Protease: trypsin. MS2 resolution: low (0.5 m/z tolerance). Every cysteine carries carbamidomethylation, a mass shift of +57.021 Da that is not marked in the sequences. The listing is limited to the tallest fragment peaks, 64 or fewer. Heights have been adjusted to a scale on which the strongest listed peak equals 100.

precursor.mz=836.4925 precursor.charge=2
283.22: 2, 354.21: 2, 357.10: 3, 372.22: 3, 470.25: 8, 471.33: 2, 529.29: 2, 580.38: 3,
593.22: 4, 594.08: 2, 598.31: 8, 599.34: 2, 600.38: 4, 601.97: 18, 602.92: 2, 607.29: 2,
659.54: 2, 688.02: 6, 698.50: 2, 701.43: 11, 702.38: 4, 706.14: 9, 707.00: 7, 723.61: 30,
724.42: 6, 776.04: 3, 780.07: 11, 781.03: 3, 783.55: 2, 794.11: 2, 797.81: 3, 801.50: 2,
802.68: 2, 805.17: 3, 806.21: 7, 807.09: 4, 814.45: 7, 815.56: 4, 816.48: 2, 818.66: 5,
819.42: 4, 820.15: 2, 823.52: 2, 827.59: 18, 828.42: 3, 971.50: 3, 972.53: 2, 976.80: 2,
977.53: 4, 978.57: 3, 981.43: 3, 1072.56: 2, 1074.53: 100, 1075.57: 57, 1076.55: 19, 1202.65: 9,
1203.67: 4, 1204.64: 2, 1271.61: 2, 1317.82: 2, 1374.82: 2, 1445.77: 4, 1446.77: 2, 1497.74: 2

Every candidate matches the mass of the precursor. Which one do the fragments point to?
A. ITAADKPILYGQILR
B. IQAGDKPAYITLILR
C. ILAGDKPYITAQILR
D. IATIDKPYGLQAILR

Option C. How many b and y ions match? 7 for A, 6 for B, 21 for C and 5 for D.

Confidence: almost certain
Matched peaks: 470.25 -> b5, 471.33 -> b5+i, 529.29 -> y4, 580.38 -> b6-H2O, 598.31 -> b6, 599.34 -> b6+i, 600.38 -> y5, 601.97 -> y10^2, 688.02 -> y12^2, 701.43 -> y6, 702.38 -> y6+i, 723.61 -> y13^2, 780.07 -> y14^2, 814.45 -> y7, 815.56 -> y7+i, 827.59 -> precursor-H2O^2, 971.50 -> b9, 977.53 -> y8, 978.57 -> y8+i, 1072.56 -> b10, 1074.53 -> y9, 1075.57 -> y9+i, 1202.65 -> y10, 1203.67 -> y10+i, 1271.61 -> b12, 1317.82 -> y11, 1374.82 -> y12, 1445.77 -> y13, 1446.77 -> y13+i, 1497.74 -> b14